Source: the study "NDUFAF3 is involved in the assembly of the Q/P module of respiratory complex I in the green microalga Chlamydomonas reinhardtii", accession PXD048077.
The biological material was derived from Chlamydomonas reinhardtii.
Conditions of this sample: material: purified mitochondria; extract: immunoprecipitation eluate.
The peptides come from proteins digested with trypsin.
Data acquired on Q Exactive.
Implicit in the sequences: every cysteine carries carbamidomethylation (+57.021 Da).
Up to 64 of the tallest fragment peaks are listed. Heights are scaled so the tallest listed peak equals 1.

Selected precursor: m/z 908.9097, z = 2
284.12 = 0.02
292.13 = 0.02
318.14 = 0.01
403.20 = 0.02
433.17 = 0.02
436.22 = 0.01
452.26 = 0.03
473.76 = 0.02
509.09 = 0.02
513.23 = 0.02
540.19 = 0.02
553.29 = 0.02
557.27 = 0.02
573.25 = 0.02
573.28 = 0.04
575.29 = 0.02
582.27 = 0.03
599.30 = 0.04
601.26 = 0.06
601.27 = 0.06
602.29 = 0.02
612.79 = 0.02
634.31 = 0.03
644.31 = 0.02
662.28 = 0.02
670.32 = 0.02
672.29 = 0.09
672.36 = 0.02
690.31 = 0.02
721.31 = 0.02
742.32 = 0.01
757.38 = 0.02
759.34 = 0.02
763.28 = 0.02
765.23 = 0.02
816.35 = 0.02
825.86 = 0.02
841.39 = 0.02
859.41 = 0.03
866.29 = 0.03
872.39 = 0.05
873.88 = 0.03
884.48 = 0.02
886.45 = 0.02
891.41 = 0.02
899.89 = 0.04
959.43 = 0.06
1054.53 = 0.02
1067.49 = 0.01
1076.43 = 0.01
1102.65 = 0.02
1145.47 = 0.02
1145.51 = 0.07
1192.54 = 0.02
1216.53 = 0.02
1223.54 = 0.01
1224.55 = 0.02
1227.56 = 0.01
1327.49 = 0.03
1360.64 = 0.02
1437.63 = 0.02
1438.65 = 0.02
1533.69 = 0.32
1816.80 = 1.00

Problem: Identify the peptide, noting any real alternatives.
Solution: APDPGYASVCEAYGGFR [99%]

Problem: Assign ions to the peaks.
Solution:
- 1816.80: p
- 1533.69: y14
- 672.29: b7
- 1145.51: y10
- 601.26: b6
- 899.89: p-H2O++
- 599.30: y5
- 582.27: y5-NH3
- 573.25: y10++
- 670.32: y6
- 816.35: y15-NH3++
- 690.31: y12++
- 433.17: int. DPGY
- 284.12: b3
- 759.34: b8
- 644.31: a7
- 1216.53: y11
- 318.14: int. PGY
- 436.22: y4

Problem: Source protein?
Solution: Uncharacterized protein (CHLRE_08g377150v5, A0A2K3DHT0), residues 181 to 197.